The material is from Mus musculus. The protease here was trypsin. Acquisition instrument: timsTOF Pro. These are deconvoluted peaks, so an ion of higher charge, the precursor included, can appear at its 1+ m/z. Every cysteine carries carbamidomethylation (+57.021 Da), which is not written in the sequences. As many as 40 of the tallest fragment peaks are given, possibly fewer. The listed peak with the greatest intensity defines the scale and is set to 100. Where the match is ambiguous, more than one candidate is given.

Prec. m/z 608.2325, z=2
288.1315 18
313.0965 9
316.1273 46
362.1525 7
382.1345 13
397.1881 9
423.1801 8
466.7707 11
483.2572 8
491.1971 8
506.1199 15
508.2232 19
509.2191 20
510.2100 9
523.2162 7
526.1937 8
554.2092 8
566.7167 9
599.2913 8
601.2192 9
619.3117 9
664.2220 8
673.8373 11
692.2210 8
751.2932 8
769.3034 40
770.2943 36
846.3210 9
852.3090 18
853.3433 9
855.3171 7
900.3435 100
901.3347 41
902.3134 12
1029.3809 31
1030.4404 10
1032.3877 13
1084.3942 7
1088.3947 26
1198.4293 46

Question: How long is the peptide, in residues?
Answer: The peptide has 9 residues.

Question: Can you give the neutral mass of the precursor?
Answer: 1214.450 Da, i.e. (m/z − 1.00728) × 2.

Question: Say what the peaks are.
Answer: 288.1315 a2, 316.1273 b2, 491.1971 y4-NH3, 508.2232 y4, 751.2932 y6-H2O, 769.3034 y6, 900.3435 y7, 1029.3809 y8

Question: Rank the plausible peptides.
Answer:
1. WEMCTSMDR [confident, 99%]

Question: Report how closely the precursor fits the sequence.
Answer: Calculation gives m/z 608.2332, hence an error of -1.2 ppm.